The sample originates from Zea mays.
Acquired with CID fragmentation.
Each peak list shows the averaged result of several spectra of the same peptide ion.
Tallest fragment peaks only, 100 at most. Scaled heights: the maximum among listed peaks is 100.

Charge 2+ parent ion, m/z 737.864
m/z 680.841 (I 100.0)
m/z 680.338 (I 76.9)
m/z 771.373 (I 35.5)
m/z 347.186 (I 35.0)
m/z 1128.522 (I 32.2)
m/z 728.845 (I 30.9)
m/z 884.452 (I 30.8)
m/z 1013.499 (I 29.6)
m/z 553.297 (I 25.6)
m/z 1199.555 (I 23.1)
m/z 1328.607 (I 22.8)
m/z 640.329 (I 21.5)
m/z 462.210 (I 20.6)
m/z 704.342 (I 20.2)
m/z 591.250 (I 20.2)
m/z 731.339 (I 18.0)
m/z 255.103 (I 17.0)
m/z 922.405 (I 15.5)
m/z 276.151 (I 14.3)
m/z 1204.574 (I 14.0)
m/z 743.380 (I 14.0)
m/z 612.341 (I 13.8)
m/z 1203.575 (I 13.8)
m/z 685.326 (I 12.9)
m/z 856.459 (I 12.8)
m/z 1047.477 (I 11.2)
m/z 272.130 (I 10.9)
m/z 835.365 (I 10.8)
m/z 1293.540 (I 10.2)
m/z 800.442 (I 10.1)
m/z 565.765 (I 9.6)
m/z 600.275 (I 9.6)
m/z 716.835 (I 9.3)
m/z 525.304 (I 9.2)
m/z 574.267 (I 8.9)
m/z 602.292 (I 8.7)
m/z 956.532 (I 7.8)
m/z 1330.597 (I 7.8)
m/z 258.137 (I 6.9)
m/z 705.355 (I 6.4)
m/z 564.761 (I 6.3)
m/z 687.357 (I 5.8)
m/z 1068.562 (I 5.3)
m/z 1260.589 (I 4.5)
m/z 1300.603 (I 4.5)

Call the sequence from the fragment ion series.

The precursor sits at m/z 737.864 with charge 2+, so the neutral mass is 1473.713 Da.

We read the y series from the C-terminus, starting from water plus a proton (19.018):
y2 276.151: +257.133 = a gap (could be A + W, or E + K, or R + T, in either order)
y3 347.186: +71.035 = A
y4 462.210: +115.024 = D
y5 591.250: +129.040 = E
y6 704.342: +113.092 = L/I
y7 835.365: +131.023 = M
y8 922.405: +87.040 = S
y ion 1203.575: +281.170 = a stretch that the mass alone does not identify
From the last y ion up to MH+: 271.15 = a gap (could be D + R, in either order)

b series (read from the N-terminus; start 1.007, a proton):
b2 272.130: +271.123 = a gap (could be D + R, in either order)
b ion 553.297: +281.167 = a stretch that the mass alone does not identify
b ion 640.329: +87.032 = S
b ion 771.373: +131.044 = M
b ion 884.452: +113.079 = L/I
b ion 1013.499: +129.047 = E
b ion 1128.522: +115.023 = D
b ion 1199.555: +71.033 = A
b ion 1328.607: +129.052 = E
From the final b ion to the full peptide (MH+, water subtracted): 128.10 = K

Partial sequence: [271.123 Da][281.167 Da]SMLEDAEK. Read L as L or I.

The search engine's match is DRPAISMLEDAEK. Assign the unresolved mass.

271.123 Da is DR, whose residues add up to 271.128.
281.167 Da is PAI, whose residues add up to 281.174.
Total: 1473.713 Da calculated, 1473.713 Da from the precursor.

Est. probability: 99%
Fragment ions: b2-NH3 (255.103), y2-H2O (258.137), b2 (272.130), y2 (276.151), y3 (347.186), y4 (462.210), a5 (525.304), b5 (553.297), b10^2 (564.761), y5 (591.250), b11^2 (600.275), y11^2 (602.292), a6 (612.341), b6 (640.329), y12^2 (680.338), y12^2 13C (680.841), y6 (704.342), y6 13C (705.355), prec-H2O^2 (728.845), a7 (743.380), b7 (771.373), y7 (835.365), a8 (856.459), b8 (884.452), y8 (922.405), b9 (1013.499), b10 (1128.522), b11 (1199.555), y11 (1203.575), y11 13C (1204.574), a12 (1300.603), b12 (1328.607)